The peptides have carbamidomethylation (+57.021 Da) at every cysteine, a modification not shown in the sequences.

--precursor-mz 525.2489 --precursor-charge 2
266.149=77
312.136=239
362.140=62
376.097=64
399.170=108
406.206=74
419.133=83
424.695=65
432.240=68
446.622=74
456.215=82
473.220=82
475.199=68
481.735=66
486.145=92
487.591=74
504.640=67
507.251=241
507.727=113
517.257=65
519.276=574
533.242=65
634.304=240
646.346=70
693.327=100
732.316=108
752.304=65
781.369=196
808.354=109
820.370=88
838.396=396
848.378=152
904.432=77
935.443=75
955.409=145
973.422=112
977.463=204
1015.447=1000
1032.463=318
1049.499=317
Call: NPGFDSVEGK 99%
Modifications: none | Molecular formula: C45H68N12O17 | Theoretical neutral mass: 1048.4825 Da | Error: +0.7 ppm | Matched intensity: 28% | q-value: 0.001 | Neutral mass: 1048.483 Da | Order not shown by the fragments: V7-K10
Labelled peaks: 399.170 [b4-NH3] | 432.240 [y4] | 519.276 [y5] | 634.304 [y6] | 781.369 [y7] | 820.370 [y8-H2O] | 838.396 [y8] | 935.443 [y9]

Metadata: The sample was prepared from Caulobacter vibrioides NA1000. Sample conditions: strain: NA1000; medium: PYE. Digestion: trypsin. Which instrument? timsTOF Pro.